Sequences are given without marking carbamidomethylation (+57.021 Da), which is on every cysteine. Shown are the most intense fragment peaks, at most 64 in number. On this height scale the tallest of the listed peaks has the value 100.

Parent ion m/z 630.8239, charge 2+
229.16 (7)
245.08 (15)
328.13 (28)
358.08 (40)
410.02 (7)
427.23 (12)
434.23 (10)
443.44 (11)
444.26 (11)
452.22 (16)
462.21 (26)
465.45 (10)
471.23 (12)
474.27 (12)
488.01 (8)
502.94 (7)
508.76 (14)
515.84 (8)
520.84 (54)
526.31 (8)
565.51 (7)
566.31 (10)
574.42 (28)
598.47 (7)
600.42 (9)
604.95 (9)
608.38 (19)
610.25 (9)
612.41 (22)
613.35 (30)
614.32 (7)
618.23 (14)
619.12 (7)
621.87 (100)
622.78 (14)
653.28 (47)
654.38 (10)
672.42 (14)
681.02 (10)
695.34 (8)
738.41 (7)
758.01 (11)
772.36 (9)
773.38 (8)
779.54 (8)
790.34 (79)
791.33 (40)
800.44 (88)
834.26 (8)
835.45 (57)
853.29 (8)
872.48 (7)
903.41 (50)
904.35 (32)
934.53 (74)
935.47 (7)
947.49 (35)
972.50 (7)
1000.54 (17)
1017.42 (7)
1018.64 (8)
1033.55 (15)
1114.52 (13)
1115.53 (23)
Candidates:
* (+42.01)-AMILHSTGFNK (99%)
Modified residues: acetylation on the N-terminus
Precursor error: +0.0 ppm
From protein: Elongation factor 1-gamma (KP509_09G069500, A0A8T2U3M3)
Neutral mass: 1259.633 Da
Fragment assignments: 245.08 b2; 358.08 b3; 427.23 b8^2; 452.22 y8^2; 471.23 b4; 508.76 y9^2; 566.31 y5; 574.42 y10^2; 608.38 b5; 621.87 p-H2O^2; 653.28 y6; 654.38 y6+i; 695.34 b6; 772.36 y7-H2O; 790.34 y7; 791.33 y7+i; 835.45 b8-H2O; 853.29 b8; 903.41 y8; 904.35 y8+i; 972.50 a9; 1000.54 b9; 1114.52 b10

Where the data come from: Derived from Ceratopteris richardii. Conditions of this sample: run type: fraction series; material: frond extract; extract: native extract, size exclusion chromatography. Peptides were generated by digestion with trypsin. Acquisition instrument: Orbitrap Fusion. Fragments were measured at unit resolution, so match them within 0.5 m/z.